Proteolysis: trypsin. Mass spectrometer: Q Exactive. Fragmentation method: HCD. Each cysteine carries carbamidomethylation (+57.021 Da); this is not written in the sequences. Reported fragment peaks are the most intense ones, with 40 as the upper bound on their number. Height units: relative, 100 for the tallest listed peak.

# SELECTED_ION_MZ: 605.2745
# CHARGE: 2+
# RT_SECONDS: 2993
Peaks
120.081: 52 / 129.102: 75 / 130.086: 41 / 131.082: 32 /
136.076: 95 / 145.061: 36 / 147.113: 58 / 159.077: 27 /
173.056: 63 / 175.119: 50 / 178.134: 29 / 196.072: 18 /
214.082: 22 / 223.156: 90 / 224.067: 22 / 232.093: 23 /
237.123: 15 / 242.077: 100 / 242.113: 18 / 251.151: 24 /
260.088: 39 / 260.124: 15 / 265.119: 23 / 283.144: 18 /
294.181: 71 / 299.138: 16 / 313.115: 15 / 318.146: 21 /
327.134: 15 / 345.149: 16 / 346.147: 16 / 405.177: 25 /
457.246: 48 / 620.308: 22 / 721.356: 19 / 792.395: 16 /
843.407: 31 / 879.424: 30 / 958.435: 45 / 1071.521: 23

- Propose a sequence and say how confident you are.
  DGSASATYYFK (99%)

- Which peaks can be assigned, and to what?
  147.113 y1+
294.181 y2+
457.246 y3+
620.308 y4+
721.356 y5+
792.395 y6+
879.424 y7+
173.056 b2+
260.088 b3+
129.102 y1-H2O+
130.086 y1-NH3+
242.077 b3-H2O+
313.115 b4-H2O+
145.061 a2+
232.093 a3+
131.082 internal SA-CO
159.077 internal SA
237.123 internal TY-CO
242.113 internal SAT-H2O
260.124 internal SAT
265.119 internal TY
299.138 internal YY-CO
327.134 internal YY
120.081 imm(F)
136.076 imm(Y)

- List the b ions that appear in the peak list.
  b2 and b3.